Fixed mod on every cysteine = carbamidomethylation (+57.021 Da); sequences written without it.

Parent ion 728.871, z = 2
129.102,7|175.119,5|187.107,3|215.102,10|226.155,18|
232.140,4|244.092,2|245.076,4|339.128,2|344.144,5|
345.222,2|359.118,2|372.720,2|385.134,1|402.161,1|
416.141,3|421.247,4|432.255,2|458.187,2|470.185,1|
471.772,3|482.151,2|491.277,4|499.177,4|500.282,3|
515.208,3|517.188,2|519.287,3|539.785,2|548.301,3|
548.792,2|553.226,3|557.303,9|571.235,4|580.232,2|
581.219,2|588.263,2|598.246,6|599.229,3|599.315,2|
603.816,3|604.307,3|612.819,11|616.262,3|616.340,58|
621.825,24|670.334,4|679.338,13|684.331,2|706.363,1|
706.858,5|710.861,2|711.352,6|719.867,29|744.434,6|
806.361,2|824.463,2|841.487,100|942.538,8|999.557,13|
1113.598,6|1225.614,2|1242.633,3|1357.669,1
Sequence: VDENGTPKPSSLGR
Estimated probability: 0.99
Mods: none | Molecular formula: C60H101N19O23 | Calculated monoisotopic mass: 1455.7318 Da | Explained intensity: 87% | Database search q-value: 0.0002 | Observed mass: 1455.727 Da | Residues whose order the peaks leave open: none
Marked peaks: y1 (175.119), y2 (232.140), y3 (345.222), y4 (432.255), y5 (519.287), y6 (616.340), y7 (744.434), y7(2+) (372.720), y8 (841.487), y8(2+) (421.247), y9 (942.538), y9(2+) (471.772), y10 (999.557), y10(2+) (500.282), y11 (1113.598), y11(2+) (557.303), y12 (1242.633), y12(2+) (621.825), y13 (1357.669), y13(2+) (679.338), b2 (215.102), b3 (344.144), b4 (458.187), b5 (515.208), b6 (616.262), b12 (1225.614), y6-NH3 (599.315), y8-NH3 (824.463), y10-H2O(2+) (491.277), y11-H2O(2+) (548.301), y11-NH3(2+) (548.792), y12-H2O(2+) (612.819), y13-H2O(2+) (670.334), b6-H2O (598.246), b6-NH3 (599.229), a2 (187.107), a6 (588.263), parent-H2O(2+) (719.867), int. PK (226.155), int. EN (244.092), int. DE (245.076), int. DEN (359.118), int. ENGT (402.161), int. DENG (416.141)

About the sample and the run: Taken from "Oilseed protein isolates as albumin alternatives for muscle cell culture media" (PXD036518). Alkaline extraction (pH 12.5), acid precipitation (pH 4.5), resolubilization at pH 7.2, 3 kDa ultrafiltration; DTT/IAA, S-trap trypsin digestion; nanoLC C18 100-min gradient, Orbitrap Exploris 480 DDA. Conditions of this sample: organism: Glycine max; material: soybean protein isolate; extract: alkaline extraction, acid precipitation, soluble at pH 7.2, ultrafiltration 3 kDa. The digest was prepared with trypsin. MS2 spectra: HCD, acquired on Orbitrap Exploris 480.